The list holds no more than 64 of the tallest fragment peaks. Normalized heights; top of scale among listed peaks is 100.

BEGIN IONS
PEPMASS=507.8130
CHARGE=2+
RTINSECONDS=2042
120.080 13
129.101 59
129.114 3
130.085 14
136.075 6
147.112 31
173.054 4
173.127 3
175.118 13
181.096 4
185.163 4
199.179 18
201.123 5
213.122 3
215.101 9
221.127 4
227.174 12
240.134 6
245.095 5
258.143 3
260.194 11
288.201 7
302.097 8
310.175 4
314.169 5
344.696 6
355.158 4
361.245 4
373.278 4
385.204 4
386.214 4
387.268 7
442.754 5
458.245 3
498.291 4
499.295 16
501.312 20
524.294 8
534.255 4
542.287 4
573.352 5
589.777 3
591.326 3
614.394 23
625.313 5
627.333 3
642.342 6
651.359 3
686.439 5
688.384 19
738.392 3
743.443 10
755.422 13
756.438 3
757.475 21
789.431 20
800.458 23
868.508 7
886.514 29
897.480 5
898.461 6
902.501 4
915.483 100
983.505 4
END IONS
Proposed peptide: KEALEALLK, confident
PTMs: none; Theoretical neutral mass: 1013.6121 Da; Error: -0.6 ppm; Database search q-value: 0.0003; Source protein: Zygote defective protein 9 (zyg-9, G5EEM5); Taxon: Caenorhabditis elegans
Fragment assignments: y1-18 (129.101); y1 (147.112); y8 (886.514); y7 (757.475); precursor-17^2+ (499.295); y1-17 (130.085); b7 (755.422); y2 (260.194); b8 (868.508); b2-18 (240.134); b6 (642.342); internal EAL (314.169); y6 (686.439); b6-17 (625.313); y5 (573.352); internal ALEA (385.204); y3 (373.278); b4-17^2+ (213.122); b2 (258.143); b7-17 (738.392)

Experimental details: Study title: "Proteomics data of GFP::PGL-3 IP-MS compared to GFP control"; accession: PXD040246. The sample originates from Caenorhabditis elegans. Immunoprecipitation-mass spectrometry was used to identify protein components of PGL granules in heat-stressed Caenorhabditis elegans embryos. GFP::PGL-3 was pulled down with GFP-Trap beads from extracts of embryos grown at 26 °C and compared with a GFP-only control pull-down. Sample conditions: material: embryos; treatment: heat stress (26 °C); extract: GFP-Trap immunoprecipitation. Proteins were subjected to digestion with trypsin. The instrument was Orbitrap Exploris 480, and the fragmentation method was HCD.